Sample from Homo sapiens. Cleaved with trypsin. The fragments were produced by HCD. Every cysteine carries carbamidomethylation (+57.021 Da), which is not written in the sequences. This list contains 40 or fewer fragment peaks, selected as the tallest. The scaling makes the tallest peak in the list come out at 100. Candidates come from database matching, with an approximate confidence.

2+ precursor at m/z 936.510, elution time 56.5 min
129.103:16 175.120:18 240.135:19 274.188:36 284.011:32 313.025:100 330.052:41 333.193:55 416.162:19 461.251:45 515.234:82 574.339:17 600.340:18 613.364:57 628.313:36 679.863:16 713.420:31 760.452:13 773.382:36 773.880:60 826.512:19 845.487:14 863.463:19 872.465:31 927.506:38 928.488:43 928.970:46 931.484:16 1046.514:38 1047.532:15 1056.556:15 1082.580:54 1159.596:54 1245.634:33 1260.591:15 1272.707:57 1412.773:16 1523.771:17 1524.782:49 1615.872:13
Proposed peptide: KQQ[Deamidated]TIILDDELIQWK (confidence 0.95)
Modifications: deamidation on Q3
Elemental formula: C85H138N20O27
Cleavages seen: 11 of 14
Precursor neutral mass: 1871.005 Da
Order not fixed by the main ion series: Q3-I5, E10-L11
Ions assigned:
129.103 16 y1-H2O
175.120 18 unassigned
240.135 19 b2-NH3
274.188 36 unassigned
284.011 32 unassigned
313.025 100 unassigned
330.052 41 unassigned
333.193 55 y2
416.162 19 unassigned
461.251 45 y3
515.234 82 unassigned
574.339 17 y4
600.340 18 b5
613.364 57 unassigned
628.313 36 unassigned
679.863 16 unassigned
713.420 31 b6
760.452 13 unassigned
773.382 36 unassigned
773.880 60 unassigned
826.512 19 b7
845.487 14 unassigned
863.463 19 b14^2+
872.465 31 y14^2+
927.506 38 precursor-H2O^2+
928.488 43 unassigned
928.970 46 unassigned
931.484 16 y7
1046.514 38 y8
1047.532 15 unassigned
1056.556 15 b9
1082.580 54 unassigned
1159.596 54 y9
1245.634 33 unassigned
1260.591 15 unassigned
1272.707 57 y10
1412.773 16 unassigned
1523.771 17 unassigned
1524.782 49 unassigned
1615.872 13 y13